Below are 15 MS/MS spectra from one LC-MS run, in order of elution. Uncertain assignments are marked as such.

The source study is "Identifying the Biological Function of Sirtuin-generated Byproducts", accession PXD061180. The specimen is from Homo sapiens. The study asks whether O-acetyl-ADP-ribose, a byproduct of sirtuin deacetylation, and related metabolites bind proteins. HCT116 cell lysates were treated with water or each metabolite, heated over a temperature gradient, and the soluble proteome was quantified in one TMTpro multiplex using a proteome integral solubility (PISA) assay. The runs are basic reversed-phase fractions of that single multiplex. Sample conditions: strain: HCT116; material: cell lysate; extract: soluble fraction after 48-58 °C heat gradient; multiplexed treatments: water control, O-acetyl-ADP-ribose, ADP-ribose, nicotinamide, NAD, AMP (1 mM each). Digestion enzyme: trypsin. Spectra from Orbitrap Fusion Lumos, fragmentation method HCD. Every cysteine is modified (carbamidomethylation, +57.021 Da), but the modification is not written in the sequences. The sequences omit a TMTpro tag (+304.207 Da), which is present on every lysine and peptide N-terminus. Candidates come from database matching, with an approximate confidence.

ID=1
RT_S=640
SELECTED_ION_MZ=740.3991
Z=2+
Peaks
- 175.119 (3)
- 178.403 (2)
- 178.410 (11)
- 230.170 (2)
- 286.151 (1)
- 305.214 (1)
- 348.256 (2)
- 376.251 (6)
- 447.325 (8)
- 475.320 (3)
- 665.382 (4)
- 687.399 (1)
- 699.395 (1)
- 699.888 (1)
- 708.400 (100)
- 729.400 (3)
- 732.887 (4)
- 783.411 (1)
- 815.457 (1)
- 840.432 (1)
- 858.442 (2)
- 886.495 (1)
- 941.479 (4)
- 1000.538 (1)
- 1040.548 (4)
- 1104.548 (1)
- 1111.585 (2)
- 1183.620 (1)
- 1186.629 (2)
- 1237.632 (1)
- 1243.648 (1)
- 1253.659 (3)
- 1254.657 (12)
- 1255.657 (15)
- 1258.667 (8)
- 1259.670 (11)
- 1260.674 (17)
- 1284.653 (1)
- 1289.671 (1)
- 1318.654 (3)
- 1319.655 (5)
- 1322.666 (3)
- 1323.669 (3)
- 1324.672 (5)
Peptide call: AVM(ox)EQANLQR
Probability correct: 90%
Backbone bonds with an ion: 5 of 9
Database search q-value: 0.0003
Species: Homo sapiens
Interpreted peaks:
175.119 y(1)
729.400 y(6)
858.442 y(7)
1104.548 y(9)
376.251 b(1)
475.320 b(2)
286.151 y(2)-NH3
840.432 y(7)-H2O
941.479 y(8)-CH4SO
1040.548 y(9)-CH4SO
687.399 b(4)-CH4SO
815.457 b(5)-CH4SO
886.495 b(6)-CH4SO
1000.538 b(7)-CH4SO
348.256 a(1)
447.325 a(2)
708.400 prec-CH4SO²⁺
305.214 intact tag

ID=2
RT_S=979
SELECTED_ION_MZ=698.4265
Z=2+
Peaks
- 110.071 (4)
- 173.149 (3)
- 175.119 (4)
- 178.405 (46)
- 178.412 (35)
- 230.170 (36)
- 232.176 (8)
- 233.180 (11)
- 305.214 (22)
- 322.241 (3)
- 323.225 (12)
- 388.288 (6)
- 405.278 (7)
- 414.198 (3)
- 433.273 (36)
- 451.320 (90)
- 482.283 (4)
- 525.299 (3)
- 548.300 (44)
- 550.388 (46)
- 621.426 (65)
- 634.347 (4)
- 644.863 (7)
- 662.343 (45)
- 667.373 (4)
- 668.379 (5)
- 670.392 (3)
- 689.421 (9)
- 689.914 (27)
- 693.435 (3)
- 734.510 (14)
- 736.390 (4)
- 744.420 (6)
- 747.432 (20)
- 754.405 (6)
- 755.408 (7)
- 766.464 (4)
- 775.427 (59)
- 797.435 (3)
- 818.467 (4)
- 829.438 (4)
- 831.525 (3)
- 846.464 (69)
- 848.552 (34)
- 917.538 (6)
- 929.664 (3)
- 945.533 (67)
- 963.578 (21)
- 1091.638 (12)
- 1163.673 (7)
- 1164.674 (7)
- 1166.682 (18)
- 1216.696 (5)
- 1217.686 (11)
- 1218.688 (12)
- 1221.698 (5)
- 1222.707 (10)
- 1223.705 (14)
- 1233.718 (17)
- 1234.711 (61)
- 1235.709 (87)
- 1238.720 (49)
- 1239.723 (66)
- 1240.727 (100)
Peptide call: QDNIAVK
Probability correct: 99%
Backbone bonds with an ion: 6 of 6
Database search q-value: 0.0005
Species: Homo sapiens
Interpreted peaks:
451.320 y(1)
550.388 y(2)
621.426 y(3)
734.510 y(4)
848.552 y(5)
963.578 y(6)
433.273 b(1)
548.300 b(2)
662.343 b(3)
775.427 b(4)
846.464 b(5)
945.533 b(6)
831.525 y(5)-NH3
829.438 b(5)-NH3
405.278 a(1)
634.347 a(3)
747.432 a(4)
818.467 a(5)
917.538 a(6)
689.421 prec-H2O²⁺
689.914 prec-NH3²⁺
414.198 DNIA internal
305.214 intact tag

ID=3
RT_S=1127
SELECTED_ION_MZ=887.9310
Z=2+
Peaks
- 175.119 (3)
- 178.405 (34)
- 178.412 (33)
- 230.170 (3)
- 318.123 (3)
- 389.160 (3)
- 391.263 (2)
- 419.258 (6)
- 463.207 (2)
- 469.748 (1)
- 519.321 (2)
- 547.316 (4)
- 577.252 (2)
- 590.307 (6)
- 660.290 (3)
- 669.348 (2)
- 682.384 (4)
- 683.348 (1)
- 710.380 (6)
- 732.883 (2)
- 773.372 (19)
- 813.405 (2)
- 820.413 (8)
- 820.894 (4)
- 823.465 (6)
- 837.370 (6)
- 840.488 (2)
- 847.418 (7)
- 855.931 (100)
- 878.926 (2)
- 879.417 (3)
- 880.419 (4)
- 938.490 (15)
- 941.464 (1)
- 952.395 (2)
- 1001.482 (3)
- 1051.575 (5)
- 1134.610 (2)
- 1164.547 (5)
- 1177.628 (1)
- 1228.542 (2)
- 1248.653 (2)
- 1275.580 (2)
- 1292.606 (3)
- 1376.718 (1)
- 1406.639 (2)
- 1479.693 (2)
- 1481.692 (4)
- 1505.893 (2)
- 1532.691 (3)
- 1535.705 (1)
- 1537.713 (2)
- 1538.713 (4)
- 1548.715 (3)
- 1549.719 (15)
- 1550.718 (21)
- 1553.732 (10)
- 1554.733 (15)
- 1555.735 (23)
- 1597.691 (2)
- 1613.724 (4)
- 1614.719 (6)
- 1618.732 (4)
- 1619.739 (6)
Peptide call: NQYIDLM(ox)NQCR
Probability correct: 99%
Backbone bonds with an ion: 9 of 10
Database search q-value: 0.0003
Species: Homo sapiens
Interpreted peaks:
175.119 y(1)
463.207 y(3)
577.252 y(4)
837.370 y(6)
952.395 y(7)
1228.542 y(9)
419.258 b(1)
547.316 b(2)
710.380 b(3)
823.465 b(4)
938.490 b(5)
1051.575 b(6)
318.123 y(2)-NH3
660.290 y(5)-CH4SO
773.372 y(6)-CH4SO
1001.482 y(8)-CH4SO
1164.547 y(9)-CH4SO
1292.606 y(10)-CH4SO
1134.610 b(7)-CH4SO
1248.653 b(8)-CH4SO
1376.718 b(9)-CH4SO
391.263 a(1)
519.321 a(2)
682.384 a(3)
855.931 prec-CH4SO²⁺
878.926 prec-H2O²⁺
879.417 prec-NH3²⁺

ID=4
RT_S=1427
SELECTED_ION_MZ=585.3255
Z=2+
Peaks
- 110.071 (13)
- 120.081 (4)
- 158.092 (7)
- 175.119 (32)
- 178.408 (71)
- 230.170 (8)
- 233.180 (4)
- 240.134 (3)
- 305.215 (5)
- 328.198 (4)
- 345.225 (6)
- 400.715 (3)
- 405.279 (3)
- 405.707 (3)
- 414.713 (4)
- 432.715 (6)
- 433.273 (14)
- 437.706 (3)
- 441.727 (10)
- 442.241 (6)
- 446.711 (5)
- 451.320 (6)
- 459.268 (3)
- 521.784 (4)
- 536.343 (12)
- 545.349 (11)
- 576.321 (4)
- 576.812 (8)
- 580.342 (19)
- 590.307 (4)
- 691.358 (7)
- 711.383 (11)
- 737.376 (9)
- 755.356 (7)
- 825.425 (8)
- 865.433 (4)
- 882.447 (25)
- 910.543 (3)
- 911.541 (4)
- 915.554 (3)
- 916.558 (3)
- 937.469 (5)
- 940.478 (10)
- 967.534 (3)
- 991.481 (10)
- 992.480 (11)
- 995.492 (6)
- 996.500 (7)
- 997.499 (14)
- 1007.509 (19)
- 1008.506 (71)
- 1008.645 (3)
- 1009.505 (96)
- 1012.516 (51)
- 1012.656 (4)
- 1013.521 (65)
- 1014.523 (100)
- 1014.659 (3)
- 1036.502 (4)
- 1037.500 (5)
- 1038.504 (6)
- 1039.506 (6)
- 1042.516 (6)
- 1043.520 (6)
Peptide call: QFMNGIR
Probability correct: 99%
Backbone bonds with an ion: 6 of 6
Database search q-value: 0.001
Species: Homo sapiens
Interpreted peaks:
175.119 y(1)
345.225 y(3)
459.268 y(4)
590.307 y(5)
737.376 y(6)
433.273 b(1)
580.342 b(2)
711.383 b(3)
825.425 b(4)
882.447 b(5)
158.092 y(1)-NH3
328.198 y(3)-NH3
442.241 y(4)-NH3
405.279 a(1)
576.321 prec-H2O²⁺
576.812 prec-NH3²⁺
120.081 imm(F)
305.215 intact tag

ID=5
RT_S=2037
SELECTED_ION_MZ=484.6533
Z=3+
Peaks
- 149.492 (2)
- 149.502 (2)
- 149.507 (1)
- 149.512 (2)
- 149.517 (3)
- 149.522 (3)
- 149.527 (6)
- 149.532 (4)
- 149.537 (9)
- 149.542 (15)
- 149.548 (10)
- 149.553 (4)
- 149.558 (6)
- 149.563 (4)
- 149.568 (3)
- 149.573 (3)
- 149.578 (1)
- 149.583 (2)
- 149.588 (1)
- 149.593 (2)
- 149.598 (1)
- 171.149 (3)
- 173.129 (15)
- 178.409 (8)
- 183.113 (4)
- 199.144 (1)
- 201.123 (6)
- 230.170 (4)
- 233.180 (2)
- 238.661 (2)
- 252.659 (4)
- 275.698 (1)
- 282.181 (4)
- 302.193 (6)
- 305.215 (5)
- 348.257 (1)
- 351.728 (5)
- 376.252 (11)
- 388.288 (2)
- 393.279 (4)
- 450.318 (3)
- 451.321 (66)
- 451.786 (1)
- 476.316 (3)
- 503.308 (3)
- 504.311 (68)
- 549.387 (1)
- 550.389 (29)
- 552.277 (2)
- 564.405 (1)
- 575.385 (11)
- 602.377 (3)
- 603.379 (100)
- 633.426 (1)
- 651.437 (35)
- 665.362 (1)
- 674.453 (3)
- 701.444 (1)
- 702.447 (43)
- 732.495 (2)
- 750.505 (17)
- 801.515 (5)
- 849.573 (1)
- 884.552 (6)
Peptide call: AQVVVTVK
Probability correct: 99%
Backbone bonds with an ion: 7 of 7
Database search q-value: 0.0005
Species: Homo sapiens
Interpreted peaks:
451.321 y(1)
550.389 y(2)
275.698 y(2)²⁺
651.437 y(3)
750.505 y(4)
849.573 y(5)
376.252 b(1)
504.311 b(2)
603.379 b(3)
702.447 b(4)
801.515 b(5)
633.426 y(3)-H2O
732.495 y(4)-H2O
884.552 b(6)-H2O
348.257 a(1)
476.316 a(2)
575.385 a(3)
674.453 a(4)
171.149 VV-CO internal
173.129 VT-CO internal
183.113 VT-H2O internal
199.144 VV internal
201.123 VT internal
305.215 intact tag

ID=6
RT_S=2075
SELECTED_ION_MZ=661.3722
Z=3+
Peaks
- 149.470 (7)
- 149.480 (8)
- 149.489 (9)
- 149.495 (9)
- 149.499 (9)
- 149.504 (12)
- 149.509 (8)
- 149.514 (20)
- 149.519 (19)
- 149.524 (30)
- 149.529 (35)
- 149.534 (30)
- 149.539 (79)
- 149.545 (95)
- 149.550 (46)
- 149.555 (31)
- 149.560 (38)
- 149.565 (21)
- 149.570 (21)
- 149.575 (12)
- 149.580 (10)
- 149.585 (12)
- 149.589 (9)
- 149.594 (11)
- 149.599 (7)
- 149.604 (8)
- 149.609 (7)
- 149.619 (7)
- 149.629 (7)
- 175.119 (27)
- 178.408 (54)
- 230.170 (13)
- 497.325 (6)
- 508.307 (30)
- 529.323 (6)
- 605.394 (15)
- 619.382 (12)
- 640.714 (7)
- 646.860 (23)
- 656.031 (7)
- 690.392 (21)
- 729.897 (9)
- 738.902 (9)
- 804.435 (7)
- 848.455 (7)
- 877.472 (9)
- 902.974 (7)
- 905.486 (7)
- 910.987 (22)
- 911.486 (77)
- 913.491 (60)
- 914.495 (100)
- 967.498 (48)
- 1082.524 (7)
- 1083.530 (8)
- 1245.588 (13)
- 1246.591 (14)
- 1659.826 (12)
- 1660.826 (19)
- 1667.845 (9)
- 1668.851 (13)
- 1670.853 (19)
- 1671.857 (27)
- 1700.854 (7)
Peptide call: KYDYNPSFAIR
Probability correct: 90%
Backbone bonds with an ion: 7 of 10
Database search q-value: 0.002
Species: Homo sapiens
Interpreted peaks:
175.119 y(1)
690.392 y(6)
804.435 y(7)
967.498 y(8)
1082.524 y(9)
1245.588 y(10)
508.307 b(3)²⁺
646.860 b(5)²⁺
738.902 b(7)²⁺
729.897 b(7)-H2O²⁺
1083.530 y(9) isotope
1246.591 y(10) isotope

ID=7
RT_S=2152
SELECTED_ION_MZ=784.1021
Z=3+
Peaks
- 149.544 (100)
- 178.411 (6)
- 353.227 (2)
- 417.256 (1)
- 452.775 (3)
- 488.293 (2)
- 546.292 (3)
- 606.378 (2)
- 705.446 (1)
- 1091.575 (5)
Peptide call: TSIVQAAAGGVPGGGSNNGK
Probability correct: 60%
Interpreted peaks:
1091.575 y(9)
546.292 y(9)²⁺
606.378 b(3)
705.446 b(4)

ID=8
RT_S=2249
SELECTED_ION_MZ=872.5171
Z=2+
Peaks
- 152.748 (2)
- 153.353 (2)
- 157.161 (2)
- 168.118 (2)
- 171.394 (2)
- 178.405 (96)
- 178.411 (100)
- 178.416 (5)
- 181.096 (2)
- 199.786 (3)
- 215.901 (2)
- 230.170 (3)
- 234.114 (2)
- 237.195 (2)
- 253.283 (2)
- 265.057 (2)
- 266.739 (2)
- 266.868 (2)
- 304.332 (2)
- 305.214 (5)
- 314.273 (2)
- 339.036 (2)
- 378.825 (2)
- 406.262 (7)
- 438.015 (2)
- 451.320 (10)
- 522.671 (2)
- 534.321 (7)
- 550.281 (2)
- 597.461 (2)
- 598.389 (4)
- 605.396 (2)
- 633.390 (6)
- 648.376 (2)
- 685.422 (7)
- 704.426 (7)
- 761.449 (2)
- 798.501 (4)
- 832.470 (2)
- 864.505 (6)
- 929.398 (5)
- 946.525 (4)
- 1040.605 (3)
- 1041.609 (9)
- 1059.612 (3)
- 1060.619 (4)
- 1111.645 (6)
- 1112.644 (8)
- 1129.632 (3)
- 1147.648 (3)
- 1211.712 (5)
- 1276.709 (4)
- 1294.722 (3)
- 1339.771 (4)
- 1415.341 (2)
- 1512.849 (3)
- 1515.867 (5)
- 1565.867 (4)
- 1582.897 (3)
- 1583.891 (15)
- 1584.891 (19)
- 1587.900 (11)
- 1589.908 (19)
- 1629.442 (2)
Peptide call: TQVAGGQLSFK
Probability correct: 99%
Backbone bonds with an ion: 9 of 10
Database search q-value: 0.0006
Species: Homo sapiens
Interpreted peaks:
451.320 y(1)
598.389 y(2)
685.422 y(3)
798.501 y(4)
1040.605 y(7)
1111.645 y(8)
406.262 b(1)
534.321 b(2)
633.390 b(3)
704.426 b(4)
761.449 b(5)
946.525 b(7)
1059.612 b(8)
1041.609 b(8)-H2O
605.396 a(3)
305.214 intact tag
1060.619 b(8) isotope
1112.644 y(8) isotope

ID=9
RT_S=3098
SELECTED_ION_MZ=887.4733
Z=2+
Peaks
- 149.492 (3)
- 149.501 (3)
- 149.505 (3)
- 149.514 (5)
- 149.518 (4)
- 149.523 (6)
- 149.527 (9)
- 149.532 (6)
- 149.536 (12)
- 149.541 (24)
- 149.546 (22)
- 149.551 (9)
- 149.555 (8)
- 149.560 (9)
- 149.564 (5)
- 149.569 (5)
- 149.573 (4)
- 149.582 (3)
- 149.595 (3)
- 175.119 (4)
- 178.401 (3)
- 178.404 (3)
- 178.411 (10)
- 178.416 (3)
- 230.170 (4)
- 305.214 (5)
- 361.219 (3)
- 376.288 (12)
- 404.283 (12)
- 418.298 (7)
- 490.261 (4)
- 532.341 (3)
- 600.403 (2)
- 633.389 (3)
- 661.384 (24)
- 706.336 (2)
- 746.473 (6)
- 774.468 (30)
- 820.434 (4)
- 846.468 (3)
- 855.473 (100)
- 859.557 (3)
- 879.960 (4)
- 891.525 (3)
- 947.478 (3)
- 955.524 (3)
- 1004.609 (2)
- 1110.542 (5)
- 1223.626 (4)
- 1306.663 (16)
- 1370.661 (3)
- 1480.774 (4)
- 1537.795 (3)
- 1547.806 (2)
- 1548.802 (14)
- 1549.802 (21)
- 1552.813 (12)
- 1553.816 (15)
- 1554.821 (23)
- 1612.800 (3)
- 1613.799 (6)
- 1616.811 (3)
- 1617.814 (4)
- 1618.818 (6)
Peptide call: VM(ox)LYQISEEVSR
Probability correct: 90%
Backbone bonds with an ion: 9 of 11
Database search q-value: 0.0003
Species: Homo sapiens
Interpreted peaks:
175.119 y(1)
361.219 y(3)
490.261 y(4)
706.336 y(6)
947.478 y(8)
1110.542 y(9)
1223.626 y(10)
1370.661 y(11)
404.283 b(1)
955.524 b(5)
1306.663 y(11)-CH4SO
600.403 b(3)-CH4SO
891.525 b(5)-CH4SO
1004.609 b(6)-CH4SO
376.288 a(1)
855.473 prec-CH4SO²⁺
305.214 intact tag

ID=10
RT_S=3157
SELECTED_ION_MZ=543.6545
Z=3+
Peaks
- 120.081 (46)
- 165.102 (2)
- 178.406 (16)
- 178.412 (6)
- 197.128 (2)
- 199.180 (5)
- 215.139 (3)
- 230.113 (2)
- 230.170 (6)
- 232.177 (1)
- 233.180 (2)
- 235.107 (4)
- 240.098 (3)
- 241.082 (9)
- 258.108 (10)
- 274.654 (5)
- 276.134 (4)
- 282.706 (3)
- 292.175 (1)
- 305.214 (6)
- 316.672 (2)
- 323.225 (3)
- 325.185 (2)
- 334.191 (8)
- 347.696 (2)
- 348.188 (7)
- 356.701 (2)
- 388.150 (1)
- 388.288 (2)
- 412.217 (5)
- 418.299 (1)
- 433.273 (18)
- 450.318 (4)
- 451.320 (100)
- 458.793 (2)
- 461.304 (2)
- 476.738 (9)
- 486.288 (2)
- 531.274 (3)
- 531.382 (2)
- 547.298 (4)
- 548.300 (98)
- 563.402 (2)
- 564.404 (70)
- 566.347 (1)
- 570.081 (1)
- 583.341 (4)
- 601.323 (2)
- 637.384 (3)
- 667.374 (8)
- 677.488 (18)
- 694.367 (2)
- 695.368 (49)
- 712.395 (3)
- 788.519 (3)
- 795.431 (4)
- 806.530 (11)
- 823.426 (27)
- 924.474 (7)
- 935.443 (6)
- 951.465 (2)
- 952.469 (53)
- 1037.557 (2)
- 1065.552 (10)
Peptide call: QDFQELIK
Probability correct: 99%
Backbone bonds with an ion: 7 of 7
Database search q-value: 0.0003
Species: Homo sapiens
Interpreted peaks:
451.320 y(1)
564.404 y(2)
282.706 y(2)²⁺
677.488 y(3)
806.530 y(4)
433.273 b(1)
548.300 b(2)
695.368 b(3)
823.426 b(4)
952.469 b(5)
1065.552 b(6)
788.519 y(4)-H2O
458.793 y(5)-H2O²⁺
531.274 b(2)-NH3
935.443 b(5)-NH3
667.374 a(3)
795.431 a(4)
924.474 a(5)
1037.557 a(6)
230.113 QE-CO internal
240.098 QE-H2O internal
258.108 QE internal
276.134 FQ internal
120.081 imm(F)
305.214 intact tag

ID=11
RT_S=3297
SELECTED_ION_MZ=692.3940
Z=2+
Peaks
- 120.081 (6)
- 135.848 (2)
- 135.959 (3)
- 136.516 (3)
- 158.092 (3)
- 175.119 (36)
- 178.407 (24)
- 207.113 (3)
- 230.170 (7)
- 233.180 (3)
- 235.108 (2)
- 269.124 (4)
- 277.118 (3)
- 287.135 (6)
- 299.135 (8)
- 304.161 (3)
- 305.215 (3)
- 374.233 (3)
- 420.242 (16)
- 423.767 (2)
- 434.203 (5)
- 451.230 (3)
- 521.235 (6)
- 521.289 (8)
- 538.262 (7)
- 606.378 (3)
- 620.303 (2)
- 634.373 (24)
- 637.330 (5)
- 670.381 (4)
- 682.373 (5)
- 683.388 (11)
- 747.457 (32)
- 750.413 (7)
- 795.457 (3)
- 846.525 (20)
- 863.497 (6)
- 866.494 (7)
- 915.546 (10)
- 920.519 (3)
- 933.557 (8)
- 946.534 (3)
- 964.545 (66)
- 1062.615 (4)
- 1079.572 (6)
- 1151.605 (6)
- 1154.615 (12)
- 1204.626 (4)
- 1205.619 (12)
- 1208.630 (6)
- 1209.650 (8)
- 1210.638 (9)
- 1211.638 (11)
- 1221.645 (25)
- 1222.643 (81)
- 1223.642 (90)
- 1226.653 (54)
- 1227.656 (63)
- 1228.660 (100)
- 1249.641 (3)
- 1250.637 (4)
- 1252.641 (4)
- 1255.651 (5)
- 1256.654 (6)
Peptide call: DTILVSFER
Probability correct: 99%
Backbone bonds with an ion: 8 of 8
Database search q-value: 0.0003
Species: Homo sapiens
Interpreted peaks:
175.119 y(1)
304.161 y(2)
451.230 y(3)
538.262 y(4)
637.330 y(5)
750.413 y(6)
863.497 y(7)
964.545 y(8)
420.242 b(1)
521.289 b(2)
634.373 b(3)
747.457 b(4)
846.525 b(5)
933.557 b(6)
158.092 y(1)-NH3
287.135 y(2)-NH3
434.203 y(3)-NH3
521.235 y(4)-NH3
620.303 y(5)-NH3
946.534 y(8)-H2O
915.546 b(6)-H2O
1062.615 b(7)-H2O
606.378 a(3)
683.388 prec-H2O²⁺
120.081 imm(F)
305.215 intact tag

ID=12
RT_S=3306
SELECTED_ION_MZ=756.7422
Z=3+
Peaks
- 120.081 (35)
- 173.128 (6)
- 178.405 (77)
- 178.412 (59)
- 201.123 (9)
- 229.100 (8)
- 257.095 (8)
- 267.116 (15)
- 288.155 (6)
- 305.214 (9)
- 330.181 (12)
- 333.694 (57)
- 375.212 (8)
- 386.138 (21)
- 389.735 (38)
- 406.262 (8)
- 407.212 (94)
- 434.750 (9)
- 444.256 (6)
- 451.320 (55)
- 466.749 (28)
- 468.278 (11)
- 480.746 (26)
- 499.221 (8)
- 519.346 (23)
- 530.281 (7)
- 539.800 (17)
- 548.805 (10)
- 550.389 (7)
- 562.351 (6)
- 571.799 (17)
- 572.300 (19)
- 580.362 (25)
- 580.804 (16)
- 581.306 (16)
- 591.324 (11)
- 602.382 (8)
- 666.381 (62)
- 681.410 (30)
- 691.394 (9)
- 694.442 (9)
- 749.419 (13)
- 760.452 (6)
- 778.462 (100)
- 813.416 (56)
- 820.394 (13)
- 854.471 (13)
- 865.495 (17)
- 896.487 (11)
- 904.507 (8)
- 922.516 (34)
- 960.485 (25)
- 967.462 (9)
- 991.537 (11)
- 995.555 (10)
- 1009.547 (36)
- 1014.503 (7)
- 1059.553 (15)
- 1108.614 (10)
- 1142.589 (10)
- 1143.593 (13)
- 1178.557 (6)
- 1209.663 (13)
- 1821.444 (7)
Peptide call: TLM(ox)M(ox)FVTVSGSPTEK
Probability correct: 99%
Backbone bonds with an ion: 14 of 14
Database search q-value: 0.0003
Species: Homo sapiens
Interpreted peaks:
451.320 y(1)
580.362 y(2)
681.410 y(3)
778.462 y(4)
389.735 y(4)²⁺
865.495 y(5)
922.516 y(6)
1009.547 y(7)
1108.614 y(8)
1209.663 y(9)
406.262 b(1)
519.346 b(2)
666.381 b(3)
813.416 b(4)
960.485 b(5)
1059.553 b(6)
562.351 y(2)-H2O
760.452 y(4)-H2O
904.507 y(6)-H2O
991.537 y(7)-H2O
602.382 b(3)-CH4SO
749.419 b(4)-CH4SO
896.487 b(5)-CH4SO
995.555 b(6)-CH4SO
1142.589 b(7)-H2O
173.128 VT-CO internal
201.123 VT internal
288.155 TVS internal
120.081 imm(F)
305.214 intact tag
1143.593 b(7)-H2O isotope

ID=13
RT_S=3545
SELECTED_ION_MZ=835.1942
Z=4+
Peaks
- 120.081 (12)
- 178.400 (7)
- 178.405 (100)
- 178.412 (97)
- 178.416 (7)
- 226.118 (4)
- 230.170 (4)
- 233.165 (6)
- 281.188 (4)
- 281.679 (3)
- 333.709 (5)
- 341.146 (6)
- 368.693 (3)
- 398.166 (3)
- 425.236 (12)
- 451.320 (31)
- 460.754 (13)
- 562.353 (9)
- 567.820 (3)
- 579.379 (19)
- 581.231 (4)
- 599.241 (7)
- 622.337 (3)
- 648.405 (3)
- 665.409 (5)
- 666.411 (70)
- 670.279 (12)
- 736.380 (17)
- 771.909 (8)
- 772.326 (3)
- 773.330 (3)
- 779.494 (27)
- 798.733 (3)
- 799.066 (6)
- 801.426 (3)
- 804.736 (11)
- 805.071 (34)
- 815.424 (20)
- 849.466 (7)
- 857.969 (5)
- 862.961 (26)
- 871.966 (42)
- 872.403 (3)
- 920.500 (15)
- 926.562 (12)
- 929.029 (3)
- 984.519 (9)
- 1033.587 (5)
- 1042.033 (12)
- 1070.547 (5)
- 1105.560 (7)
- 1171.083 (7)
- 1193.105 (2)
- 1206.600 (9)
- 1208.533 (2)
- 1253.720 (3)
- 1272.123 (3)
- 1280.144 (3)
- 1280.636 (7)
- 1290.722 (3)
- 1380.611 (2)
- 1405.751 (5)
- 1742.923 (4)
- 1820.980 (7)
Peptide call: TSENLALTGVDHSLPQDGSNAFISQK
Probability correct: 99%
Backbone bonds with an ion: 19 of 25
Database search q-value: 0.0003
Species: Homo sapiens
Interpreted peaks:
451.320 y(1)
579.379 y(2)
666.411 y(3)
333.709 y(3)²⁺
779.494 y(4)
926.562 y(5)
622.337 b(3)
736.380 b(4)
849.466 b(5)
920.500 b(6)
1033.587 b(7)
1290.722 b(10)
1405.751 b(11)
771.909 b(12)²⁺
815.424 b(13)²⁺
1742.923 b(14)
871.966 b(14)²⁺
984.519 b(16)²⁺
1042.033 b(17)²⁺
1070.547 b(18)²⁺
1171.083 b(20)²⁺
1206.600 b(21)²⁺
1280.144 b(22)²⁺
562.353 y(2)-NH3
281.679 y(2)-NH3²⁺
648.405 y(3)-H2O
862.961 b(14)-H2O²⁺
226.118 PQ internal
341.146 PQD internal
398.166 PQDG internal
599.241 PQDGSN internal
120.081 imm(F)
1280.636 b(22)²⁺ isotope

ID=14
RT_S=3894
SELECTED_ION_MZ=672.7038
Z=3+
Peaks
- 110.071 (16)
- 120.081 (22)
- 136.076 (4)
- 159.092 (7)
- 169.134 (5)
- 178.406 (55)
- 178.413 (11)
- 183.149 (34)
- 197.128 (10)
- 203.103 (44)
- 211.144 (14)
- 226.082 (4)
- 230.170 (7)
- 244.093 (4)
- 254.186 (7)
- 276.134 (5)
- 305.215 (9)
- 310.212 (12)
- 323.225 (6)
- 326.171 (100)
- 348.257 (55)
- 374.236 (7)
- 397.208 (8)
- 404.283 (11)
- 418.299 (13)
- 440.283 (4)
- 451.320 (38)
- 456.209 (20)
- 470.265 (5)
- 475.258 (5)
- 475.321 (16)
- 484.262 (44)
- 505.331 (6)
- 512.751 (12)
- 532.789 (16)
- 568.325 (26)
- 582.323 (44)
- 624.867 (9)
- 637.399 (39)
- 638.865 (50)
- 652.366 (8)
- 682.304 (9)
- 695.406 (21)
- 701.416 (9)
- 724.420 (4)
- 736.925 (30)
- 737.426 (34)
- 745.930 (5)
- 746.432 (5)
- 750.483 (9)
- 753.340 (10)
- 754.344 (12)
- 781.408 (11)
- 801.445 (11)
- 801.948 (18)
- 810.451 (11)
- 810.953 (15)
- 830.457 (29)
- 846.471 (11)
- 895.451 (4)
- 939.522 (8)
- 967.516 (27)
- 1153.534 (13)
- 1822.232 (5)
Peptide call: LSM(ox)ENEELLWK
Probability correct: 90%
Backbone bonds with an ion: 9 of 10
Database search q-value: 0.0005
Species: Homo sapiens
Interpreted peaks:
451.320 y(1)
637.399 y(2)
750.483 y(3)
418.299 b(1)
505.331 b(2)
652.366 b(3)
781.408 b(4)
895.451 b(5)
1153.534 b(7)
159.092 imm(W)
305.215 intact tag

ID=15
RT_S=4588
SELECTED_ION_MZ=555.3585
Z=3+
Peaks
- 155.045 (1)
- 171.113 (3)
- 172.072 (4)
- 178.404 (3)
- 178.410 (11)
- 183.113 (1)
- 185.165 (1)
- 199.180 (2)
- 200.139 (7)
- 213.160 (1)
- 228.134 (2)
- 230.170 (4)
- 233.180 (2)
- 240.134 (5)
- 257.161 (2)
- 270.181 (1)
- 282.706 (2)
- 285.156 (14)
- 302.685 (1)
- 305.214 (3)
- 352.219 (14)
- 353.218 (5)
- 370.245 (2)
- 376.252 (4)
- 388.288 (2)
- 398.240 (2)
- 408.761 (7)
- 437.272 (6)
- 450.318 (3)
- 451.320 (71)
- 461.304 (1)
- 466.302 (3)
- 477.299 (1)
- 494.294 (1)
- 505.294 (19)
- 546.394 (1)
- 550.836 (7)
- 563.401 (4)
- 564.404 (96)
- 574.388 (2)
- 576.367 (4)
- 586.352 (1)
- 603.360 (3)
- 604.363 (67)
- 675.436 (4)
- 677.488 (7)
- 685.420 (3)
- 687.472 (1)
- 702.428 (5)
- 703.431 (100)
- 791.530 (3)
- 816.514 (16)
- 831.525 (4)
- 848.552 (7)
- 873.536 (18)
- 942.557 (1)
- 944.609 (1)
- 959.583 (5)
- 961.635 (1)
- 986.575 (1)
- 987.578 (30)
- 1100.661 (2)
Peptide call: AEVVLGNIIK
Probability correct: 99%
Backbone bonds with an ion: 9 of 9
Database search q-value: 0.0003
Species: Homo sapiens
Interpreted peaks:
451.320 y(1)
564.404 y(2)
282.706 y(2)²⁺
677.488 y(3)
791.530 y(4)
848.552 y(5)
961.635 y(6)
376.252 b(1)
505.294 b(2)
604.363 b(3)
703.431 b(4)
816.514 b(5)
873.536 b(6)
987.578 b(7)
1100.661 b(8)
546.394 y(2)-H2O
831.525 y(5)-NH3
944.609 y(6)-NH3
586.352 b(3)-H2O
685.420 b(4)-H2O
477.299 a(2)
576.367 a(3)
675.436 a(4)
959.583 a(7)
171.113 LG internal
172.072 GN internal
185.165 VL-CO internal
200.139 NI-CO internal
213.160 VL internal
228.134 NI internal
270.181 VLG internal
285.156 LGN internal
398.240 LGNI internal
305.214 intact tag